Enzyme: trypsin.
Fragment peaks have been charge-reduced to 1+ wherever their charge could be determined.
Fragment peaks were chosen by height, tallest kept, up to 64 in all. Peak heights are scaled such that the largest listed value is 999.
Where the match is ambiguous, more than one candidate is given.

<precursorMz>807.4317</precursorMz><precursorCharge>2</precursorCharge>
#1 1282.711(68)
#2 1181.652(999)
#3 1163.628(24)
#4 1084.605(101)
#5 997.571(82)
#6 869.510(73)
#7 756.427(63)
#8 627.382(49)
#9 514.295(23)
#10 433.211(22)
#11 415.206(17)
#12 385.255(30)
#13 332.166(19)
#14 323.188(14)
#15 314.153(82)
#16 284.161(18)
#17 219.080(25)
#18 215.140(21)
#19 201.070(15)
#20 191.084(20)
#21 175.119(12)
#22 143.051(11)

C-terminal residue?
Arginine (R)

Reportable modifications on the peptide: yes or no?
None.

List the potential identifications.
{"MSLTPSGALEIEPLR": "95%"}

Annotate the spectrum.
1181.652 (y11), 1084.605 (y10), 997.571 (y9), 314.153 (b3-H2O), 869.510 (y7), 1282.711 (y12), 756.427 (y6), 627.382 (y5), 385.255 (y3), 219.080 (b2), 1163.628 (y11-H2O), 514.295 (y4), 433.211 (b4), 215.140 (LT internal), 191.084 (a2), 332.166 (b3), 415.206 (b4-H2O), 201.070 (b2-H2O), 175.119 (y1)